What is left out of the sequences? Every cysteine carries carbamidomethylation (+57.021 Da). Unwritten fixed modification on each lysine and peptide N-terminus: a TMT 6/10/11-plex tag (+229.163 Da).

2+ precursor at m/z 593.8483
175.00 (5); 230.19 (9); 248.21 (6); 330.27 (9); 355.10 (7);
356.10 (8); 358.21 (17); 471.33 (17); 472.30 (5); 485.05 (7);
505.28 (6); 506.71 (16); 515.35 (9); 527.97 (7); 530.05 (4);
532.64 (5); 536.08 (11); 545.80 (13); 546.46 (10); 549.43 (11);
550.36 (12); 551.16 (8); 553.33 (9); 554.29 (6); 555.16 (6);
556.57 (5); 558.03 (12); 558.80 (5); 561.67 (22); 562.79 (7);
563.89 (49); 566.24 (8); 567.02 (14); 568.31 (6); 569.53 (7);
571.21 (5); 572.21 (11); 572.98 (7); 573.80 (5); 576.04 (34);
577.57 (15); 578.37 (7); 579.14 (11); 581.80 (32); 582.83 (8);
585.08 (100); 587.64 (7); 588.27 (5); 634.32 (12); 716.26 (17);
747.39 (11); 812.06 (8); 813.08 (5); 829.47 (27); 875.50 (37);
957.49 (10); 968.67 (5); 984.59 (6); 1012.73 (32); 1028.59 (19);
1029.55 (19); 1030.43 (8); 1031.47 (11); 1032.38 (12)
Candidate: QLYLQHR
Confidence: 0.98
Chemical formula: C51[13C]4H88N15[15N]O13
Calculated mass: 1185.6821 Da
Error: -0.1 ppm
Organism: Homo sapiens
Residues whose order the peaks leave open: none
Matched peaks:
175.00 (5) = y1; 230.19 (9) = ?; 248.21 (6) = ?; 330.27 (9) = a1; 355.10 (7) = ?;
356.10 (8) = ?; 358.21 (17) = b1; 471.33 (17) = b2; 472.30 (5) = b2 isotope; 485.05 (7) = ?;
505.28 (6) = ?; 506.71 (16) = ?; 515.35 (9) = ?; 527.97 (7) = ?; 530.05 (4) = ?;
532.64 (5) = ?; 536.08 (11) = ?; 545.80 (13) = ?; 546.46 (10) = ?; 549.43 (11) = ?;
550.36 (12) = ?; 551.16 (8) = ?; 553.33 (9) = y4; 554.29 (6) = ?; 555.16 (6) = ?;
556.57 (5) = ?; 558.03 (12) = ?; 558.80 (5) = ?; 561.67 (22) = ?; 562.79 (7) = ?;
563.89 (49) = ?; 566.24 (8) = ?; 567.02 (14) = ?; 568.31 (6) = ?; 569.53 (7) = ?;
571.21 (5) = ?; 572.21 (11) = ?; 572.98 (7) = ?; 573.80 (5) = ?; 576.04 (34) = ?;
577.57 (15) = ?; 578.37 (7) = ?; 579.14 (11) = ?; 581.80 (32) = ?; 582.83 (8) = ?;
585.08 (100) = precursor-H2O 2+; 587.64 (7) = ?; 588.27 (5) = ?; 634.32 (12) = b3; 716.26 (17) = y5;
747.39 (11) = b4; 812.06 (8) = ?; 813.08 (5) = ?; 829.47 (27) = y6; 875.50 (37) = b5;
957.49 (10) = ?; 968.67 (5) = ?; 984.59 (6) = a6; 1012.73 (32) = b6; 1028.59 (19) = ?;
1029.55 (19) = ?; 1030.43 (8) = ?; 1031.47 (11) = ?; 1032.38 (12) = ?

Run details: Species: Homo sapiens. Conditions of this sample: material: bronchoalveolar lavage fluid supernatant; mixed groups: active TB pretreatment and end of treatment in one TMT set; extract: albumin and IgG depleted, C18 StageTip fractionated peptides; fraction: fraction 5. Protein cleavage by trypsin. Precursors were fragmented using CID; instrument: Orbitrap Fusion Lumos. MS2 resolution: low (0.5 m/z tolerance).